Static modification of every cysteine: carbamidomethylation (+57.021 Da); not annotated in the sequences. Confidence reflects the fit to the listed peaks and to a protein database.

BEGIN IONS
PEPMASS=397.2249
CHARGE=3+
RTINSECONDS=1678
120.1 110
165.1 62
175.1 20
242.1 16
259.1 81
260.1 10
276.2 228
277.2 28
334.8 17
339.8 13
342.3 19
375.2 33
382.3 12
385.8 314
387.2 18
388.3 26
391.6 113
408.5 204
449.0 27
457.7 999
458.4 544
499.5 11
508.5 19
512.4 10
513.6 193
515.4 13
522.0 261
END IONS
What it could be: {"FQVFRISHR": 0.99}
PTMs: none
Precursor error: +1.1 ppm
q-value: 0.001
Observed mass: 1188.653 Da
Order not fixed by the main ion series: F4-H8
Fragment annotation:
457.7: y7++
522.0: y8++
276.2: b2
408.5: y6++
391.6: p-H2O+++
120.1: imm F
259.1: b2-NH3
375.2: b3
175.1: y1

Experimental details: Sample conditions: run type: standard; material: synthetic tryptic peptide pool. The peptide ions were fragmented by CID; the mass spectrometer was Orbitrap Fusion ETD. Expect fragment mass errors of up to 0.5 m/z. Sample: chemically synthesised peptides.